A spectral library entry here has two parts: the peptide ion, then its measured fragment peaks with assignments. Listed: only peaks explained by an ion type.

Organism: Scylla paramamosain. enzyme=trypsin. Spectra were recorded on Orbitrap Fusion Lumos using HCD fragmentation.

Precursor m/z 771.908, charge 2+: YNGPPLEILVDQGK
1111.639, 16 (y10+)
901.500, 11 (y8+)
659.371, 16 (y6+)
546.288, 19 (y5+)
447.219, 23 (y4+)
332.192, 22 (y3+)
315.166, 26 (y3-NH3+)
314.182, 11 (y3-H2O+)
278.113, 10 (b2+)
204.134, 19 (y2+)
147.113, 16 (y1+)
136.076, 83 (immonium Y)
130.086, 9 (y1-NH3+)
129.102, 100 (y1-H2O+)
ID confidence: 0.99